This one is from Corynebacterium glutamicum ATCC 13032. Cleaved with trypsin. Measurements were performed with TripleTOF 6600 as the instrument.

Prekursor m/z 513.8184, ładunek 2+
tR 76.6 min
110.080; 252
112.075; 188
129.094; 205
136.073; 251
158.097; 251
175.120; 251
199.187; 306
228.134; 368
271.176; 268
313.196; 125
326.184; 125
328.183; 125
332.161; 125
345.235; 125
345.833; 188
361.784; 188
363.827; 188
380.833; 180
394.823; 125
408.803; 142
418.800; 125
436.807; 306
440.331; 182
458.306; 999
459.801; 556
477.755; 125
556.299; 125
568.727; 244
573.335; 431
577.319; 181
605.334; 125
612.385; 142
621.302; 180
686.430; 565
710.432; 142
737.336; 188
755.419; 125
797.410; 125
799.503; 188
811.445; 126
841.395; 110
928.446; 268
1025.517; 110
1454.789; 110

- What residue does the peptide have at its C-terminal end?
  Residue: arginine (R).

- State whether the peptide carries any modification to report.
  Modifications to report: none.

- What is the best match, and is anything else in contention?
  * GGLIIDIGLR | 99%

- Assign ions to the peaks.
  458.31 (y4), 686.43 (y6), 573.34 (y5), 228.13 (b3), 271.18 (y2-NH3), 175.12 (y1), 799.50 (y7), 556.30 (y5-NH3)

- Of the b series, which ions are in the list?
  b3.

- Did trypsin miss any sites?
  No missed cleavages.

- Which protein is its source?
  Small ribosomal subunit protein bS1 (Cgl1359, Q8NQR5), residues 134 to 143.